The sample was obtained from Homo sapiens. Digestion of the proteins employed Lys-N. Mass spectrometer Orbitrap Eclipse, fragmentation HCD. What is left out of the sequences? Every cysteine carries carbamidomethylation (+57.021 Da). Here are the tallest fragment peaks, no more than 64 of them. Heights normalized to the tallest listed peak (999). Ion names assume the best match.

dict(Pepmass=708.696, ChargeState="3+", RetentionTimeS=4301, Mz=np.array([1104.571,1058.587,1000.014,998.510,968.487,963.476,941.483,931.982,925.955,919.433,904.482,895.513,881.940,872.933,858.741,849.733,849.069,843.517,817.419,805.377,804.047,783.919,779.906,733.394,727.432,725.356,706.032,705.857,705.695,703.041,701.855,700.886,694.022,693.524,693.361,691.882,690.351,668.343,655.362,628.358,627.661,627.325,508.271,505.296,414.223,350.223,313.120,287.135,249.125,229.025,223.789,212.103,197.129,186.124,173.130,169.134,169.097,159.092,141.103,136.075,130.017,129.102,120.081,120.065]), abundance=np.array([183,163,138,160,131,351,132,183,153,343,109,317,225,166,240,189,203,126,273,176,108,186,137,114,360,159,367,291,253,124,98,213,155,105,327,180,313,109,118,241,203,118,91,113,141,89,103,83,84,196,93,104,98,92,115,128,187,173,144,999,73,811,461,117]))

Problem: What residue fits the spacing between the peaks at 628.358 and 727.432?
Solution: Gap of 99.074 observed, consistent with residue mass 99.068 for valine (V).

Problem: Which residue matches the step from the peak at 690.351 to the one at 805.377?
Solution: For a gap of 115.026, the match is aspartate (D), with residue mass 115.027.

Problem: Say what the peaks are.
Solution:
120.07 → y1
690.35 → y6
805.38 → y7
628.36 → b6
727.43 → b7
895.51 → b9
1058.59 → b10
931.98 → y17-H2O 2+
120.08 → immonium F
136.08 → immonium Y

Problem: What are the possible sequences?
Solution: KN[+0.9840]AVITVPAYFNDSQRQAT - 0.95

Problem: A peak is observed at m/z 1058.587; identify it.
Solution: At m/z 1058.587 the ion is b10, which denotes the first 10 residues (KNAVITVPAY), charge 1+.

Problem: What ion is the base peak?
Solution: The ion observed at m/z 136.075 is immonium Y. It represents the immonium ion of tyrosine.